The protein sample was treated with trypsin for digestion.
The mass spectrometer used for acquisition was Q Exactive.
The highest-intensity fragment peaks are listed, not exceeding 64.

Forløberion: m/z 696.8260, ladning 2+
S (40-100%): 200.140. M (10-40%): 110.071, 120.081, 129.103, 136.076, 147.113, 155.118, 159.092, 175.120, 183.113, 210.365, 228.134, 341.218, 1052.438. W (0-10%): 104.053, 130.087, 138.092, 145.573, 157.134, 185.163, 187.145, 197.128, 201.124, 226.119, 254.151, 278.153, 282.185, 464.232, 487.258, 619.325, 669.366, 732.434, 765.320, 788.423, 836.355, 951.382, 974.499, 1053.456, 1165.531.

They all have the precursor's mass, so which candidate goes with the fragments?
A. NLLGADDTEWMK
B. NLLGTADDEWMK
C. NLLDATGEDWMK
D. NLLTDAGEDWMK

Candidate D. b and y ions with a match: 7 for A, 7 for B, 8 for C and 10 for D.

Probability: 99%
Labelled peaks: 104.053 -> immonium M, 129.103 -> y1-H2O, 130.087 -> y1-NH3, 147.113 -> y1, 159.092 -> immonium W, 200.140 -> a2, 228.134 -> b2, 278.153 -> y2, 341.218 -> b3, 464.232 -> y3, 765.320 -> y6, 836.355 -> y7, 951.382 -> y8, 1052.438 -> y9, 1165.531 -> y10